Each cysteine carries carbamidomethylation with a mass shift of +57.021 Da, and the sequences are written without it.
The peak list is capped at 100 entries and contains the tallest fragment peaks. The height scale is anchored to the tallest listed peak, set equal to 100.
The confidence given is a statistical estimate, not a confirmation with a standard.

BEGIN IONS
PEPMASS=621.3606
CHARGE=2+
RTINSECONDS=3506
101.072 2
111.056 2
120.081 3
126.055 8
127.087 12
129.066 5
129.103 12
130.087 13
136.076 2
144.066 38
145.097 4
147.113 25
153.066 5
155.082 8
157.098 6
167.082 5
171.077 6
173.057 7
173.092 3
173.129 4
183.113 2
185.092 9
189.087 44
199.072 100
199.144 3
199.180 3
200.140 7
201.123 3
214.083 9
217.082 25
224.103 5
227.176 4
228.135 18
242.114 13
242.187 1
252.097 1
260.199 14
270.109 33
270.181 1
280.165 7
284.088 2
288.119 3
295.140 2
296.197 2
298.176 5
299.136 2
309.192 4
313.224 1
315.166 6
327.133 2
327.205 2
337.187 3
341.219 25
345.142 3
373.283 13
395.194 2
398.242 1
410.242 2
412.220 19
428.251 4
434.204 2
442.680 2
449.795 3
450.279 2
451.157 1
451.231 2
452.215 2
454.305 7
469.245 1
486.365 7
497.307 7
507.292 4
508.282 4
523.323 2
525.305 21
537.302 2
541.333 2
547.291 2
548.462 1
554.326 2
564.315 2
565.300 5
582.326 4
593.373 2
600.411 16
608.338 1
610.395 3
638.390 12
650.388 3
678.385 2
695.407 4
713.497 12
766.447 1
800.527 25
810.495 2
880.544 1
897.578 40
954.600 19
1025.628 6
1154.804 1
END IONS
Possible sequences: {"DTAGPSINILIK": 0.99}
Modifications: none
Chemical formula: C55H96N14O18
Theoretical neutral mass: 1240.7027 Da
Backbone bonds with an ion: 10 of 11
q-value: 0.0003
From protein: Putative K(+)-stimulated pyrophosphate-energized sodium pump (hppA, A0AA87NN75)
Precursor neutral mass: 1240.707 Da
Residues the ladder does not order: D1-T2
Marked peaks: [(101.072, "AG-CO internal"), (127.087, "GP-CO internal"), (129.066, "AG internal"), (129.103, "y1-H2O"), (130.087, "y1-NH3"), (145.097, "TA-CO internal"), (147.113, "y1"), (155.082, "GP internal"), (157.098, "PS-CO internal"), (167.082, "PS-H2O internal"), (173.092, "TA internal"), (173.129, "SI-CO internal"), (183.113, "SI-H2O internal"), (185.092, "PS internal"), (189.087, "a2"), (199.072, "b2-H2O"), (199.180, "IL-CO internal"), (200.140, "IN-CO internal"), (201.123, "SI internal"), (217.082, "b2"), (224.103, "GPS-H2O internal"), (227.176, "IL internal"), (228.135, "IN internal"), (242.114, "GPS internal"), (242.187, "y2-H2O"), (260.199, "y2"), (270.109, "b3-H2O"), (280.165, "PSI-H2O internal"), (288.119, "b3"), (298.176, "PSI internal"), (315.166, "SIN internal"), (327.133, "b4-H2O"), (341.219, "INI internal"), (345.142, "b4"), (373.283, "y3"), (412.220, "PSIN internal"), (428.251, "SINI internal"), (454.305, "INIL internal"), (486.365, "y4"), (525.305, "PSINI internal"), (600.411, "y5"), (638.390, "PSINIL internal"), (713.497, "y6"), (800.527, "y7"), (880.544, "y8-NH3"), (897.578, "y8"), (954.600, "y9"), (1025.628, "y10")]

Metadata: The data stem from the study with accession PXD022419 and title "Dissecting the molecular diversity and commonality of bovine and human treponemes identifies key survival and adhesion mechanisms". The sample: material: cell pellet. Digestion: trypsin. The mass spectrometer used for acquisition was Q Exactive.